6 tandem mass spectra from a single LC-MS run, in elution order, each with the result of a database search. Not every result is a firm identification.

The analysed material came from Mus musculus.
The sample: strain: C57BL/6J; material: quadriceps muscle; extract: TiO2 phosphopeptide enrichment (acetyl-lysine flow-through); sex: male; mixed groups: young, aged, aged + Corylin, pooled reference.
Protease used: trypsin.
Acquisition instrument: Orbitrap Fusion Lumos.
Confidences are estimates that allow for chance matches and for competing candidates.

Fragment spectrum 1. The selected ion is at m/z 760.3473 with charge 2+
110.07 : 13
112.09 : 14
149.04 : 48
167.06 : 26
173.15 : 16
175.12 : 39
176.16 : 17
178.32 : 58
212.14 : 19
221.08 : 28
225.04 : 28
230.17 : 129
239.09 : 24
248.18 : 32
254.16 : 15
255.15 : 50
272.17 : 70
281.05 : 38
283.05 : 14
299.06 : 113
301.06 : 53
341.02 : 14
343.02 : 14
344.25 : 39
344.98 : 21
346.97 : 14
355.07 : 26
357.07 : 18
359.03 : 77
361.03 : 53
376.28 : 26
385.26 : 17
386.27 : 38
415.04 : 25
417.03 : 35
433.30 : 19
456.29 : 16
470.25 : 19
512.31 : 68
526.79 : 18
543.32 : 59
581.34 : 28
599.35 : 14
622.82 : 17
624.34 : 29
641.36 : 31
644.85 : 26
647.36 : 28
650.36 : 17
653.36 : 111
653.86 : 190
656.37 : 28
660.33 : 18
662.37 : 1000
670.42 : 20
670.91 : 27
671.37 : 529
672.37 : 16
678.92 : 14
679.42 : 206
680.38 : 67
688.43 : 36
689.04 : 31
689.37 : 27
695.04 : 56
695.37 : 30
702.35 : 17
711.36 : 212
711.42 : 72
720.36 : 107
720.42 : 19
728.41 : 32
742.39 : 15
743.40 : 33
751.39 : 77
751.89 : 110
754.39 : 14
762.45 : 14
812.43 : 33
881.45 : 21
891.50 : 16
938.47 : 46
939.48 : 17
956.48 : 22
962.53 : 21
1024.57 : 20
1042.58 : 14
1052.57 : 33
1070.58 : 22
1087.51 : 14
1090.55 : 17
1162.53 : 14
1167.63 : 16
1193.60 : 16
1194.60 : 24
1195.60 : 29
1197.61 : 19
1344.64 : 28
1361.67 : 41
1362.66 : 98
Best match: (tmt)-RGS(ph)S(ph)AESALPR, 90%
Assignments:
175.12,y_1
272.17,y_2
385.26,y_3
456.29,y_4
543.32,y_5
672.37,y_6
743.40,y_7
386.27,b_1
254.16,y_2-H2O
255.15,y_2-NH3
812.43,y_8-H3PO4
512.31,b_3-H3PO4
711.36,p-H3PO4²⁺
112.09,Imm-R-NH3
230.17,whole tag

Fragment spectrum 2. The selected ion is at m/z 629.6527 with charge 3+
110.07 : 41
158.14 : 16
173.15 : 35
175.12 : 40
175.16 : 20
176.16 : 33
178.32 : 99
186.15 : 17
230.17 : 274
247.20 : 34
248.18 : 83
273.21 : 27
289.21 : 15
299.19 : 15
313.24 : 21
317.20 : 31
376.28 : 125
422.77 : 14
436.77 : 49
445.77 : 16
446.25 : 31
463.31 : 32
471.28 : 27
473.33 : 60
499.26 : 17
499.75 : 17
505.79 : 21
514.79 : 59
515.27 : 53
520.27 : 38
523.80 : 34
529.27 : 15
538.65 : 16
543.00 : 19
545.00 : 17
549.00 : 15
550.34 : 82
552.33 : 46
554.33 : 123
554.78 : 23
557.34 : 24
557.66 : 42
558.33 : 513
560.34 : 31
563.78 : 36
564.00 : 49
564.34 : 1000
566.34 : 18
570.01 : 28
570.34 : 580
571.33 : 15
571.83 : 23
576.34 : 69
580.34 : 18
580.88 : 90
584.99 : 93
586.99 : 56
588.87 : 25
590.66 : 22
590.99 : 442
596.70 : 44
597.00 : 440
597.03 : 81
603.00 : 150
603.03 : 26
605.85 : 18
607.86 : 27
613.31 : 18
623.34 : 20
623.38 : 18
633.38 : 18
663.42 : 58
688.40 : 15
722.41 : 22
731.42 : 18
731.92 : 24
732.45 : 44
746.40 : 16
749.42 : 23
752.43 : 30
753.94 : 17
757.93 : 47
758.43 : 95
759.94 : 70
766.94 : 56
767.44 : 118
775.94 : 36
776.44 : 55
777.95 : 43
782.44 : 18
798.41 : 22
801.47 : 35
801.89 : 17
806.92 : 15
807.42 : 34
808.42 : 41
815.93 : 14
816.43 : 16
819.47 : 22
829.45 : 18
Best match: (tmt)-SES(ph)K(tmt)SS(ph)ISSK(tmt), 75% / (tmt)-SES(ph)K(tmt)S(ph)SISSK(tmt), 25%
Same sequence; the site is what is uncertain.
Assignments, assuming the first:
376.28,y_1
463.31,y_2
550.34,y_3
663.42,y_4
317.20,b_1
446.25,b_2
529.27,b_5²⁺
732.45,y_5-H3PO4
819.47,y_6-H3PO4
588.87,y_7-H3PO4²⁺
515.27,b_3-H3PO4
436.77,b_4-H3PO4²⁺
520.27,b_5-H2O²⁺
563.78,b_6-H3PO4²⁺
289.21,a_1
597.00,p-H3PO4³⁺
230.17,whole tag

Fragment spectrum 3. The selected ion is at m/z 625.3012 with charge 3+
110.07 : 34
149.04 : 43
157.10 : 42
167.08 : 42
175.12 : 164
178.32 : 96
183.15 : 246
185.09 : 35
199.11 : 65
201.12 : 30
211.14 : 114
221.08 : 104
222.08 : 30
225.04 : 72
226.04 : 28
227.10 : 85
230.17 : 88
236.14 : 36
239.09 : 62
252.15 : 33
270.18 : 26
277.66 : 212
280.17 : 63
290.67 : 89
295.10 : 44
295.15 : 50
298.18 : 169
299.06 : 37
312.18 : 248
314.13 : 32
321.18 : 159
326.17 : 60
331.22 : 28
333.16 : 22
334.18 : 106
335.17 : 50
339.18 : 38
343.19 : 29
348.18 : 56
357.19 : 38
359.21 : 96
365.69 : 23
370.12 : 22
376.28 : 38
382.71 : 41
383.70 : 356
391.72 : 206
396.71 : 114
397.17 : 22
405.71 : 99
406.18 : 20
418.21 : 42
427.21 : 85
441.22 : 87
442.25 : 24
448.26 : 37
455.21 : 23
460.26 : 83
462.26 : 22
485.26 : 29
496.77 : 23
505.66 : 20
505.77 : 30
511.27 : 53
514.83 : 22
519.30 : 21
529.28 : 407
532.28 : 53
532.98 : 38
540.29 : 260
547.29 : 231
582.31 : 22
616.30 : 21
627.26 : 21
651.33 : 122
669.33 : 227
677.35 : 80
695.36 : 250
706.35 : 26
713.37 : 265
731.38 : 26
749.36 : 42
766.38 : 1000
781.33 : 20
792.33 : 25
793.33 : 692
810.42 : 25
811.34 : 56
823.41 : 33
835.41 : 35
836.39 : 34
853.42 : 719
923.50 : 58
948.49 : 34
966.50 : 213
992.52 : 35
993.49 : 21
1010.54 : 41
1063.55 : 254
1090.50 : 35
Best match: (tmt)-ETS(ph)PSPLSPEVEHR, 85% / (tmt)-ETSPS(ph)PLSPEVEHR, 15%
Same sequence; the site is what is uncertain.
Assignments, assuming the first:
175.12,y_1
312.18,y_2
441.22,y_3
540.29,y_4
669.33,y_5
335.17,y_5²⁺
766.38,y_6
383.70,y_6²⁺
853.42,y_7
427.21,y_7²⁺
966.50,y_8
1063.55,y_9
532.28,y_9²⁺
359.21,b_1
460.26,b_2
627.26,b_3
811.34,b_5
295.15,y_2-NH3
749.36,y_6-NH3
835.41,y_7-H2O
836.39,y_7-NH3
418.21,y_7-H2O²⁺
948.49,y_8-H2O
442.25,b_2-H2O
529.28,b_3-H3PO4
713.37,b_5-H3PO4
793.33,b_5-H2O
810.42,b_6-H3PO4
923.50,b_7-H3PO4
1010.54,b_8-H3PO4
1090.50,b_8-H2O
331.22,a_1
157.10,internal-PS-CO
167.08,internal-PS-H2O
183.15,internal-PL-CO
185.09,internal-PS
199.11,internal-PE-CO
201.12,internal-LS
211.14,internal-PL
227.10,internal-PE
280.17,internal-SPL-H2O
298.18,internal-SPL
314.13,internal-SPE
326.17,internal-PEV
455.21,internal-PEVE
110.07,Imm-H
230.17,whole tag

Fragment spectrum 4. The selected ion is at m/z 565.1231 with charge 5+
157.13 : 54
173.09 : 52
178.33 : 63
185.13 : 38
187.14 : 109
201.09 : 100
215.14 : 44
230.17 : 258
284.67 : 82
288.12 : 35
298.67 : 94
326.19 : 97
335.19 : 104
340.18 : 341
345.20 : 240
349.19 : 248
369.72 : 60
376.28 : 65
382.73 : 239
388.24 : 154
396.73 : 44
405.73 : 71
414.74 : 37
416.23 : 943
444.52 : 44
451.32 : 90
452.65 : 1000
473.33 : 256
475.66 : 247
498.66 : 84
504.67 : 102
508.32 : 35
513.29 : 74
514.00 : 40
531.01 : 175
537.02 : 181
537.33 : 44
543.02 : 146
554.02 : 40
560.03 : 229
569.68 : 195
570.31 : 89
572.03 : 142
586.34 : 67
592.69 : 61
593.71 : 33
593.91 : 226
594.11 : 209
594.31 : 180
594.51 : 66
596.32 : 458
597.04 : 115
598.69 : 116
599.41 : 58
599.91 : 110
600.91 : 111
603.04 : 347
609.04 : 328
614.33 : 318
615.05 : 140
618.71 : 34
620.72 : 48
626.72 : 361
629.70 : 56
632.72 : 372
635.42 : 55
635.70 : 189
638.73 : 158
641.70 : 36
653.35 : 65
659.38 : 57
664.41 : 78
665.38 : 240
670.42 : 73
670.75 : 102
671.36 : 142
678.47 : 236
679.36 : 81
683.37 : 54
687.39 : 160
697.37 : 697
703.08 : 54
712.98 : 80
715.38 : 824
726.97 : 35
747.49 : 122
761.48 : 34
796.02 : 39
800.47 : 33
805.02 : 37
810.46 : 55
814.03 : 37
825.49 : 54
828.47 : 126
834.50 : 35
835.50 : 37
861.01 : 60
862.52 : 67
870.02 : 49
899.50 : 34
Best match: (tmt)-DAPTTLAESPSS(ph)PK(tmt)K(tmt)APK(tmt), 60% / (tmt)-DAPTTLAES(ph)PSSPK(tmt)K(tmt)APK(tmt), 35%
Same sequence; the site is what is uncertain.
Assignments, assuming the first:
376.28,y_1
473.33,y_2
451.32,y_4²⁺
678.47,y_6²⁺
452.65,y_6³⁺
508.32,y_7³⁺
537.33,y_8³⁺
569.68,y_9³⁺
598.69,y_10³⁺
641.70,y_11³⁺
665.38,y_12³⁺
703.08,y_13³⁺
345.20,b_1
416.23,b_2
513.29,b_3
614.33,b_4
715.38,b_5
828.47,b_6
899.50,b_7
712.98,y_7-H3PO4²⁺
805.02,y_9-H3PO4²⁺
596.32,b_4-H2O
697.37,b_5-H2O
810.46,b_6-H2O
388.24,a_2
586.34,a_4
687.39,a_5
800.47,a_6
157.13,internal-LA-CO
173.09,internal-AE-CO
185.13,internal-LA
187.14,internal-TL-CO
201.09,internal-AE
215.14,internal-TL
288.12,internal-AES
230.17,whole tag

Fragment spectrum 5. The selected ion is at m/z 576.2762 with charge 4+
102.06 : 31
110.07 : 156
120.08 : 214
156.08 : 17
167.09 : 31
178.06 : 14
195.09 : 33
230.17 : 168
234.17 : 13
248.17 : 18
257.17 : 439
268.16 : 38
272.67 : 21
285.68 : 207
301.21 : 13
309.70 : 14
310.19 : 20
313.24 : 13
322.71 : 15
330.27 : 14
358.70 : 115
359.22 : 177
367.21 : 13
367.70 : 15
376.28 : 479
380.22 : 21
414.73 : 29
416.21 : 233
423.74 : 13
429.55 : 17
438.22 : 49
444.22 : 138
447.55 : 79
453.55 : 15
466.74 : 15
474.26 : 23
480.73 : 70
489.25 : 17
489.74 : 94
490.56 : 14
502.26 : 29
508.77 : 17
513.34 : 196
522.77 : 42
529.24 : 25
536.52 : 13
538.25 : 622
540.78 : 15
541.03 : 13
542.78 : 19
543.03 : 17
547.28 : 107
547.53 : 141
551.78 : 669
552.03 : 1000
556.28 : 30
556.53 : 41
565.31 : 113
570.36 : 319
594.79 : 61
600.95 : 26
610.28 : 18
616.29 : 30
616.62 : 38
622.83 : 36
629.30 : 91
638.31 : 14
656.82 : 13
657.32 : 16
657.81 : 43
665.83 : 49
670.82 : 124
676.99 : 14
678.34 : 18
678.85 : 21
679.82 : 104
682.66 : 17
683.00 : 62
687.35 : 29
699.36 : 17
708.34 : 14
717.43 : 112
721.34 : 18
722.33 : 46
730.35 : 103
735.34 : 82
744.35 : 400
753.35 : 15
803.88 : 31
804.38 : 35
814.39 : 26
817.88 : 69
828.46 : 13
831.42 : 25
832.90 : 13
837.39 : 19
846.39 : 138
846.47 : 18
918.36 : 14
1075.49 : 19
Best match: (tmt)-ASRGDDEDIS(ph)TEFGHK(tmt), 90% / (tmt)-ASRGDDEDIST(ph)EFGHK(tmt), 5%
Same sequence; the site is what is uncertain.
Assignments, assuming the first:
376.28,y_1
513.34,y_2
257.17,y_2²⁺
570.36,y_3
285.68,y_3²⁺
717.43,y_4
359.22,y_4²⁺
846.47,y_5
423.74,y_5²⁺
474.26,y_6²⁺
301.21,b_1
272.67,b_3²⁺
358.70,b_5²⁺
831.42,b_6
416.21,b_6²⁺
480.73,b_7²⁺
1075.49,b_8
538.25,b_8²⁺
594.79,b_9²⁺
828.46,y_5-H2O
414.73,y_5-H2O²⁺
508.77,y_7-H3PO4²⁺
565.31,y_8-H3PO4²⁺
622.83,y_9-H3PO4²⁺
687.35,y_10-H3PO4²⁺
699.36,b_5-NH3
814.39,b_6-NH3
529.24,b_8-H2O²⁺
629.30,b_10-H3PO4²⁺
679.82,b_11-H3PO4²⁺
744.35,b_12-H3PO4²⁺
817.88,b_13-H3PO4²⁺
846.39,b_14-H3PO4²⁺
551.78,p-H3PO4⁴⁺
167.09,internal-GH-CO
195.09,internal-GH
102.06,Imm-E
110.07,Imm-H
120.08,Imm-F
230.17,whole tag
552.03,p-H3PO4⁴⁺ M+1

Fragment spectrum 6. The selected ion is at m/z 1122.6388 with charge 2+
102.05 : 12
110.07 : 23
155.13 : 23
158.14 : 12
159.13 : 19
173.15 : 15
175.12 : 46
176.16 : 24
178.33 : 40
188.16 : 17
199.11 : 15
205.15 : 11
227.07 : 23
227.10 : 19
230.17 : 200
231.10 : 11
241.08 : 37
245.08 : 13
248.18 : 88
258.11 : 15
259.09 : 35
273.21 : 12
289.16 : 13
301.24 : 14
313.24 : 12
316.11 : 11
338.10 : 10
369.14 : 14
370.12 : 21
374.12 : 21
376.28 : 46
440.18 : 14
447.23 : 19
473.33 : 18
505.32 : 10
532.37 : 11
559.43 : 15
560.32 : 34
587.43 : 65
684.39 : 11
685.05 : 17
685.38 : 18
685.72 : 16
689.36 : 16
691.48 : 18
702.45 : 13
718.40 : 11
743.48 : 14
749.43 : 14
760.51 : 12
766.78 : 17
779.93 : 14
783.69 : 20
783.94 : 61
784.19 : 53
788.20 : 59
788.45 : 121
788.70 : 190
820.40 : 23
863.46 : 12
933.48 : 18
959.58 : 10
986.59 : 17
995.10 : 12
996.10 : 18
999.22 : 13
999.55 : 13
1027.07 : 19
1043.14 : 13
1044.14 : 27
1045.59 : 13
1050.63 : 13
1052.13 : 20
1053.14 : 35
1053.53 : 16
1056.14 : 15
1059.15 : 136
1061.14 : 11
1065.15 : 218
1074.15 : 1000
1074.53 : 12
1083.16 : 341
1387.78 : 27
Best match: (tmt)-K(tmt)SS(ph)K(tmt)LIMELTGGGR, 55% / (tmt)-K(tmt)S(ph)SK(tmt)LIMELTGGGR, 30%
Same sequence; the site is what is uncertain.
Assignments, assuming the first:
175.12,y_1
289.16,y_3
447.23,y_5
560.32,y_6
689.36,y_7
820.40,y_8
933.48,y_9
587.43,b_1
743.48,b_3-H3PO4
1027.07,b_13-NH3²⁺
559.43,a_1
102.05,Imm-E
230.17,whole tag